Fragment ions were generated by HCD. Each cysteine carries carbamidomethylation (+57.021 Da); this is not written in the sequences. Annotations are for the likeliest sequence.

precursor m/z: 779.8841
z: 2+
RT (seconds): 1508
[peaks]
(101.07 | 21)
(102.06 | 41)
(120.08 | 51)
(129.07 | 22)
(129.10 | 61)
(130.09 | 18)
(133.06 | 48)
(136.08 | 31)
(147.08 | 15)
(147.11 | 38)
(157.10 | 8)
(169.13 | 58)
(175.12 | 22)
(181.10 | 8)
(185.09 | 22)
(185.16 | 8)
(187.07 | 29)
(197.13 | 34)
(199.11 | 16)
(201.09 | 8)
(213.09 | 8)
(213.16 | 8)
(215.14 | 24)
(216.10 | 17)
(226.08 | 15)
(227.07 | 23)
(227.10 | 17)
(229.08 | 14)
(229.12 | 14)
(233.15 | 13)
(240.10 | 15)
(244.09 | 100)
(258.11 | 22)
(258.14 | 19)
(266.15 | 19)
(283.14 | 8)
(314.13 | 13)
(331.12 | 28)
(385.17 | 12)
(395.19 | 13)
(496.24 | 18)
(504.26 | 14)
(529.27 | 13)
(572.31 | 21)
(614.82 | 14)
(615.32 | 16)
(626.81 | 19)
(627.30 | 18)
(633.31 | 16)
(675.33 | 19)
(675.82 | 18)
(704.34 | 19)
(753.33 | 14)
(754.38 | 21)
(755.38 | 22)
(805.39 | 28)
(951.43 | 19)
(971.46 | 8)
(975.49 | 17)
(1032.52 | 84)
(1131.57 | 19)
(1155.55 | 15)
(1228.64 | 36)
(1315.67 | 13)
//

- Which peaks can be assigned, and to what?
  147.11 (y1) | 504.26 (y4) | 704.34 (y6) | 805.39 (y7) | 975.49 (y9) | 1032.52 (y10) | 1228.64 (y12) | 614.82 (y12(2+)) | 1315.67 (y13) | 244.09 (b2) | 331.12 (b3) | 754.38 (b8) | 129.10 (y1-H2O) | 130.09 (y1-NH3) | 258.14 (y2-H2O) | 226.08 (b2-H2O) | 227.07 (b2-NH3) | 216.10 (a2) | 101.07 (Q immonium) | 102.06 (E immonium) | 615.32 (y12(2+) 13C)

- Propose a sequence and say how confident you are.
  DQSPVGGLTAEDIEK
Estimated confidence: firm, 99%

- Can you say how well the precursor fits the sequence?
  The m/z calculates to 779.8834, so the error is +0.9 ppm.

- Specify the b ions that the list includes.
  b2, b3 and b8.

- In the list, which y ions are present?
  y1, y4, y6, y7, y9, y10, y12 and y13.